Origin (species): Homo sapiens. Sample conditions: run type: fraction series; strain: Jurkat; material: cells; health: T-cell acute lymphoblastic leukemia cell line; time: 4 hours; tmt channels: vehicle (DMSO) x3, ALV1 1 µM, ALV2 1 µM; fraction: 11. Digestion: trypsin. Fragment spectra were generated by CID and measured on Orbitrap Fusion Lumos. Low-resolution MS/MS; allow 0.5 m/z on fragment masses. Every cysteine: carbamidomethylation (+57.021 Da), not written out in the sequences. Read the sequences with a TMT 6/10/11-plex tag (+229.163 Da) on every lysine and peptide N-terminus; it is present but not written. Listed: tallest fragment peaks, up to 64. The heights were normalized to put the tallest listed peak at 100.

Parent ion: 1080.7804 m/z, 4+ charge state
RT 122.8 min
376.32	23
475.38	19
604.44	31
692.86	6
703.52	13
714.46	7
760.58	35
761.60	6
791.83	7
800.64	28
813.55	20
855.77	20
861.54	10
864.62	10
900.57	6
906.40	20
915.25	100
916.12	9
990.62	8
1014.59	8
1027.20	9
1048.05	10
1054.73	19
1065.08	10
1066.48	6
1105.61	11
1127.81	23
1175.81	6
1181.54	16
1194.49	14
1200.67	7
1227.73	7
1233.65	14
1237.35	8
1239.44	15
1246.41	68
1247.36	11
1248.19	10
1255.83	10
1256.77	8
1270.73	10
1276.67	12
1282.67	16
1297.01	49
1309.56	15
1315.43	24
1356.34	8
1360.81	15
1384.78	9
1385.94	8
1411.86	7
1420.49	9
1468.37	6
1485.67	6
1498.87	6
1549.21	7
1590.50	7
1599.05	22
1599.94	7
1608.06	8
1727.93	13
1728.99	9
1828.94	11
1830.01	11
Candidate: VQGEAVSNIQENTQTPTVQEESEEEEVDETGVEVK isolated at M+1 [90%]
Monoisotopic mass: 4318.0866 Da | Cleavages seen: 18 of 34 | Protein: Nascent polypeptide-associated complex subunit alpha (NACA, Q13765) | Location: 145-179
Peaks accounted for: y1+ 376.32, y2+ 475.38, y3+ 604.44, b11++ 692.86, y4+ 703.52, b5+ 714.46, y5+ 760.58, y5+ 13C 761.60, b13++ 800.64, b6+ 813.55, y6+ 861.54, b14++ 864.62, b7+ 900.57, b15++ 915.25, y7+ 990.62, b8+ 1014.59, b18-H2O++ 1054.73, y8+ 1105.61, b19++ or b9+ 1127.81, a10+ 1227.73, y20-H2O++ 1237.35, y20++ 1246.41, b10+ 1255.83, y21++ 1297.01, y22++ 1360.81, b11+ 1384.78, b11+ 13C 1385.94, b24-H2O++ 1420.49, y24++ 1468.37, b12+ 1498.87, b26-H2O++ 1549.21, b27-H2O++ 1599.05, b27++ 1608.06, b14+ 1727.93, b14+ 13C 1728.99, b15+ 1828.94, b15+ 13C 1830.01